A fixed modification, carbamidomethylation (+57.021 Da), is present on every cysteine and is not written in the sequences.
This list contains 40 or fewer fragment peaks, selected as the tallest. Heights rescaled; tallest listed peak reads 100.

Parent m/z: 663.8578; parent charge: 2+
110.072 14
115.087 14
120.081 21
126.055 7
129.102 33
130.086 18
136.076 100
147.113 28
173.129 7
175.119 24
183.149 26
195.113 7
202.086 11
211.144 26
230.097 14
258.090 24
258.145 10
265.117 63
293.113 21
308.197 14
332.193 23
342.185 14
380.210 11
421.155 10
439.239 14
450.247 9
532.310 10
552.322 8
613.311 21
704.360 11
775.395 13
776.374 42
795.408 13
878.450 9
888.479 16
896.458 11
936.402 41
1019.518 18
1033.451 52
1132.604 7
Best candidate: PPLMLAGDTVGQK - 0.99
Modifications: none; Calculated monoisotopic mass: 1325.7013 Da; Precursor mass error: -0.2 ppm; Matched intensity: 33%; Bonds covered: 9 of 12; Protein's organism: Spodoptera frugiperda; Observed mass: 1325.701 Da
Matched peaks: y1-H2O = 129.10, y1-NH3 = 130.09, y1 = 147.11, b2 = 195.11, y2-NH3 = 258.15, b3 = 308.20, y3 = 332.19, internal PLM = 342.19, b4 = 439.24, y5 = 532.31, b5 = 552.32, y7 = 704.36, y8 = 775.40, b8 = 795.41, b9-H2O = 878.45, y9 = 888.48, b9 = 896.46, y10 = 1019.52, y11 = 1132.60

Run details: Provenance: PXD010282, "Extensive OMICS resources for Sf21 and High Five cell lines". The study covers Spodoptera frugiperda and Trichoplusia ni. Enzyme: trypsin. The software merged each recognised isotope cluster into one peak at charge 1.